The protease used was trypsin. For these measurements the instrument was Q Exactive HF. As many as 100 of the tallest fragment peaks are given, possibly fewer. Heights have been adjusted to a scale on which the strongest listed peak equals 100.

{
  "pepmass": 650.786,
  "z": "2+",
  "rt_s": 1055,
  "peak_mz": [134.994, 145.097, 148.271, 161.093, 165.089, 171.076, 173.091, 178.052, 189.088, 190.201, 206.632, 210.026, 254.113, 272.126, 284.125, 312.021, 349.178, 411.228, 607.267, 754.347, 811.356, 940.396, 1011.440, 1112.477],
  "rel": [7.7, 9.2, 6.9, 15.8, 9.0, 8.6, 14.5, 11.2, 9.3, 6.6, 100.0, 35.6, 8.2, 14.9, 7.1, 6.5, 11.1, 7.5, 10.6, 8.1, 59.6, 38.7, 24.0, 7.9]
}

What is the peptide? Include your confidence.
TSTAEGFEESSR
Match confidence: near certain, 99%

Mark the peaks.
145.097  int. TA-CO
161.093  a2
171.076  b2-H2O
173.091  int. TA
189.088  b2
272.126  b3-H2O
349.178  y3
607.267  y5
754.347  y6
811.356  y7
940.396  y8
1011.440  y9
1112.477  y10

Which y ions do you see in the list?
y3, y5, y6, y7, y8, y9 and y10.

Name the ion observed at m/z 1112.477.
The ion observed at m/z 1112.477 is y10. It represents the last 10 residues (TAEGFEESSR), charge 1+.